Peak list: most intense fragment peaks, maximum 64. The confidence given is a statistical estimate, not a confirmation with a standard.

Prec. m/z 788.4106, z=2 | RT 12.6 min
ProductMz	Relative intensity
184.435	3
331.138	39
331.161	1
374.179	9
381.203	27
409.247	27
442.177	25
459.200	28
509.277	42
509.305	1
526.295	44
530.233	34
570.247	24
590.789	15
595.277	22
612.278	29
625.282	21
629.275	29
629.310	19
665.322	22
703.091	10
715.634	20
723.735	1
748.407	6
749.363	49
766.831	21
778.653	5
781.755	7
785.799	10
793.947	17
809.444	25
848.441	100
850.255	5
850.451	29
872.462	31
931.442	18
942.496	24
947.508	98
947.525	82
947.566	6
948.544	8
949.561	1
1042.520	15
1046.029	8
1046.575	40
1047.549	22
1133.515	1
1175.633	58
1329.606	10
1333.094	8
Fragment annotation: 749.363 y7+ | 848.441 y8+ | 947.508 y9+ | 1046.575 y10+ | 331.138 b4+ | 530.233 b6+ | 629.310 b7+ | 612.278 b7-NH3+
Rank 1: AMGAAQVVVTDLSASR (prob. 90%)
Modified residues: none; Elemental formula: C65H114N20O23S; Mass error: -1.3 ppm; Bonds covered: 5 of 15; Organism: Mus musculus

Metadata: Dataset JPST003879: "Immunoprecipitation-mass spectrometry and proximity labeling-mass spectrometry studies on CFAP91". The sample material stems from Mus musculus. Experimental condition: method: nanoLC-MS/MS, timsTOF Pro. Protein digestion was performed with trypsin.